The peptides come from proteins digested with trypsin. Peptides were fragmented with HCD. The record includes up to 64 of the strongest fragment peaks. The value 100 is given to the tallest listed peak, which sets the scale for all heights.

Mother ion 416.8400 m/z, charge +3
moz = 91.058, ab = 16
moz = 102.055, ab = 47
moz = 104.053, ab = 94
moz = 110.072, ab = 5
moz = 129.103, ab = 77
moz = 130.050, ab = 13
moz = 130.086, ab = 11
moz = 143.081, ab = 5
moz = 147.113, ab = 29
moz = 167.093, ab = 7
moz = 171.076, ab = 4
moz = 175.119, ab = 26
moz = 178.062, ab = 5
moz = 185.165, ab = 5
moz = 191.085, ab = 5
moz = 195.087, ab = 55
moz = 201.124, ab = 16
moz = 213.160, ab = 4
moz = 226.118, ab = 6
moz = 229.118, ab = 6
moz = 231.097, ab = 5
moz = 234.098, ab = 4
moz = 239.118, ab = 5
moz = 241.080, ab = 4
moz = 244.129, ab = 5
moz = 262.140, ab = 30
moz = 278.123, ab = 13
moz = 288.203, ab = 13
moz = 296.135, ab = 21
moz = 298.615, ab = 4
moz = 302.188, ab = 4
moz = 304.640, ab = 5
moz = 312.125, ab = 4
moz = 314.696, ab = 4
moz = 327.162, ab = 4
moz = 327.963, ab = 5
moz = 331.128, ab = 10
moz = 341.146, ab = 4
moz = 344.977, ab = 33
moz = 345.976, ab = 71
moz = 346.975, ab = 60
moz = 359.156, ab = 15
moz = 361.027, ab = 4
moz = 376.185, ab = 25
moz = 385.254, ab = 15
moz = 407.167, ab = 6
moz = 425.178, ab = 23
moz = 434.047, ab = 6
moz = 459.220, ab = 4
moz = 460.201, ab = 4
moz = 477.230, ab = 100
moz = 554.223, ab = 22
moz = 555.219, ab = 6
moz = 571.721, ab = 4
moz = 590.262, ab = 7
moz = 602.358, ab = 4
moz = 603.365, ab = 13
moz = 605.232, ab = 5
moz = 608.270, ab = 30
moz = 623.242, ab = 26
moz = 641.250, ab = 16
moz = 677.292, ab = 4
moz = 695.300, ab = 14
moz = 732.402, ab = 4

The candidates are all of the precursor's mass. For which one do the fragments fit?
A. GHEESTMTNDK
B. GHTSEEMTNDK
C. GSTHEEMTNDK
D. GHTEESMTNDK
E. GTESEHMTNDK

D (GHTEESMTNDK). The counts of b and y ions that match are 9 for A, 10 for B, 8 for C, 13 for D and 8 for E.

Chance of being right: 0.90
Annotation: y4 at 477.230, imm M at 104.053, y1-H2O at 129.103, b2 at 195.087, imm E at 102.055, y5 at 608.270, y2 at 262.140, y1 at 147.113, b6-H2O at 623.242, y3 at 376.185, b4 at 425.178, b5 at 554.223, b3 at 296.135, b6 at 641.250, y3-NH3 at 359.156, y6 at 695.300, b3-H2O at 278.123, y1-NH3 at 130.086, y5-H2O at 590.262, a2 at 167.093, b4-H2O at 407.167, int(TE) at 231.097, imm H at 110.072, y4^2 at 239.118, y5^2 at 304.640, y2-H2O at 244.129, y4-NH3 at 460.201, y4-H2O at 459.220, y6-H2O at 677.292, b6-H2O^2 at 312.125